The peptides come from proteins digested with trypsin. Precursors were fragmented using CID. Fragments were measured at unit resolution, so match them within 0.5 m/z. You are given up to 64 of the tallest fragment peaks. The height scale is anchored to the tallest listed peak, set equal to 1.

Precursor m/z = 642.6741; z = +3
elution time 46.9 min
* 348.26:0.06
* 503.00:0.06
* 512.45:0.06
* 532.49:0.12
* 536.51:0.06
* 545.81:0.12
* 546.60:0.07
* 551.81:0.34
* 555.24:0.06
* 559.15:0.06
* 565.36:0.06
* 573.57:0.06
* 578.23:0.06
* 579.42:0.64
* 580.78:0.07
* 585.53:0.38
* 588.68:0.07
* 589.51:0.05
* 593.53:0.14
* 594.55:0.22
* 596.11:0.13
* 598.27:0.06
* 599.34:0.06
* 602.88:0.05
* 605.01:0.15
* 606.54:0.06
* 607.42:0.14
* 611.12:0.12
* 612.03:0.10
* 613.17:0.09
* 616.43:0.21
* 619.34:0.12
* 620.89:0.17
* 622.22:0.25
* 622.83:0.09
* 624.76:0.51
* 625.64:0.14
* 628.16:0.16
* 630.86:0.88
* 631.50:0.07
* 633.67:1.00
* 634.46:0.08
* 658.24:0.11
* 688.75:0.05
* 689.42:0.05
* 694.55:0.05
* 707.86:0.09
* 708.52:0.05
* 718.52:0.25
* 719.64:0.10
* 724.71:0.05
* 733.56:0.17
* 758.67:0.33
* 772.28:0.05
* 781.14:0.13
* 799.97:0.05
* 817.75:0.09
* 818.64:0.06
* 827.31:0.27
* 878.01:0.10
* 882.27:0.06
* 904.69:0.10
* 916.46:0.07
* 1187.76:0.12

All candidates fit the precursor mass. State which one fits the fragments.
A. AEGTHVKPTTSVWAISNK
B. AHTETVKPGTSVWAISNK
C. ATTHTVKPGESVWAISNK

Selected: C, ATTHTVKPGESVWAISNK. Ion types: b and y; matched: 9 for A, 10 for B and 17 for C.

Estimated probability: 99%
Peak assignments: y3 (348.26) | y5 (532.49) | y6 (718.52) | y7 (817.75) | y8 (904.69) | y11 (1187.76) | y11²⁺ (594.55) | y13²⁺ (707.86) | y14²⁺ (758.67) | y15²⁺ (827.31) | y15³⁺ (551.81) | y17³⁺ (619.34) | b5 (512.45) | b12²⁺ (605.01) | b14²⁺ (733.56) | b6-H2O (593.53) | b12-H2O²⁺ (596.11) | b15-H2O²⁺ (781.14) | y16³⁺ or y11-H2O²⁺ (585.53) | y6 isotope (719.64)